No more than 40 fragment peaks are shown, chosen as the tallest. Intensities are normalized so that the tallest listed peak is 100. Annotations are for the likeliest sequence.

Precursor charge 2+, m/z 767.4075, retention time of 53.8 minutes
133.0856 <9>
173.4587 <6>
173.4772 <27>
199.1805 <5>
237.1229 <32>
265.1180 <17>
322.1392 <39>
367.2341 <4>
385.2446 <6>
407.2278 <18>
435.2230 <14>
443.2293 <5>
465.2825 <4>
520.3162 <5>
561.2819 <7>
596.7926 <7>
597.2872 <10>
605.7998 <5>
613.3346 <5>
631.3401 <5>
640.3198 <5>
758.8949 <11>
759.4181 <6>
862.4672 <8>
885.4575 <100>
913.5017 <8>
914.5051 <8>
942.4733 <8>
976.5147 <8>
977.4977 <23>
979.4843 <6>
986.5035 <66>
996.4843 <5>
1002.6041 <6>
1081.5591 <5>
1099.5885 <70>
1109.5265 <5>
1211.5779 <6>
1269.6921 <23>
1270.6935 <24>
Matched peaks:
a2 237.1229
b2 265.1180
b3 322.1392
int(GILT) 385.2446
a4 407.2278
b4 435.2230
y7^2 443.2293
y4 561.2819
b6-H2O 631.3401
precursor-NH3^2 758.8949
y7 885.4575
y8 986.5035
y9 1099.5885
y11 1269.6921
y11 13C 1270.6935
Putative peptide: TYGILTPNLWAER (0.99)
Modified residues: none
Elemental formula: C71H108N18O20
Mass error: +1.1 ppm
Cleavages seen: 6 of 12
Protein: Small ribosomal subunit protein uS5 (rps2, B6K6X5)
Species: Schizosaccharomyces japonicus

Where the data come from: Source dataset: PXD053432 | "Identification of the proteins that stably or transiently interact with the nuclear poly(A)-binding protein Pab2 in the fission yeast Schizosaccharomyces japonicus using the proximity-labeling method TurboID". Material from Schizosaccharomyces japonicus was analysed. Experimental condition: material: vegetative cells; genotype: parental strain (untagged); treatment: no bait (parental control); extract: streptavidin enrichment of biotinylated proteins. Protease: trypsin. Spectra from Orbitrap Fusion, fragmentation method HCD.